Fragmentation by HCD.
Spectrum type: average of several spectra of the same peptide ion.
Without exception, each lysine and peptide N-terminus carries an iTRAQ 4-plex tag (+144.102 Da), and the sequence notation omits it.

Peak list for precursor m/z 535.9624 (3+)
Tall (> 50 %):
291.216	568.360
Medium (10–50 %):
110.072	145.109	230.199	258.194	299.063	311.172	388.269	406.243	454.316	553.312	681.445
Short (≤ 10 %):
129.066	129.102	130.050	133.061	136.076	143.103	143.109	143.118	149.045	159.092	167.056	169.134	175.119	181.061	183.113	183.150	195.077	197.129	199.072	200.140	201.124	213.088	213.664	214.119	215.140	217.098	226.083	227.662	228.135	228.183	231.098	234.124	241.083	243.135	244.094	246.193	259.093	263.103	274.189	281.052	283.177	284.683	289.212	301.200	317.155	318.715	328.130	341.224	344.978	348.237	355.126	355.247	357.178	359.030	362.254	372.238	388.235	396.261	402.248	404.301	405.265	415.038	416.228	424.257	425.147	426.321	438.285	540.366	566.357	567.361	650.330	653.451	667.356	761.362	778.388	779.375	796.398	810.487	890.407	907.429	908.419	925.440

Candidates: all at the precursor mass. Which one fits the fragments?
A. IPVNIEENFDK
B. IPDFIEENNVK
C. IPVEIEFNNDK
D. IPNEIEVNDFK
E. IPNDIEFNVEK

Answer: A, IPVNIEENFDK. Ion types: b and y; matched: 12 for A, 3 for B, 5 for C, 6 for D and 3 for E.

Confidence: 0.99
Peak annotations:
| m/z | ion |
|---|---|
| 291.216 | y1 |
| 406.243 | y2 |
| 553.312 | y3 |
| 667.356 | y4 |
| 796.398 | y5 |
| 925.440 | y6 |
| 258.194 | b1 |
| 355.247 | b2 |
| 454.316 | b3 |
| 568.360 | b4 |
| 681.445 | b5 |
| 810.487 | b6 |
| 274.189 | y1-NH3 |
| 388.235 | y2-H2O |
| 650.330 | y4-NH3 |
| 778.388 | y5-H2O |
| 779.375 | y5-NH3 |
| 907.429 | y6-H2O |
| 908.419 | y6-NH3 |
| 230.199 | a1 |
| 426.321 | a3 |
| 540.366 | a4 |
| 653.451 | a5 |
| 169.134 | int. PV-CO |
| 197.129 | int. PV |
| 200.140 | int. NI-CO |
| 214.119 | int. VN |
| 215.140 | int. IE-CO |
| 226.083 | int. EN-H2O |
| 228.135 | int. NI |
| 231.098 | int. EE-CO |
| 241.083 | int. EE-H2O |
| 243.135 | int. IE |
| 244.094 | int. EN |
| 259.093 | int. EE |
| 263.103 | int. FD |
| 311.172 | int. PVN |
| 357.178 | int. NIE |
| 424.257 | int. PVNI |
| 145.109 | tag ion |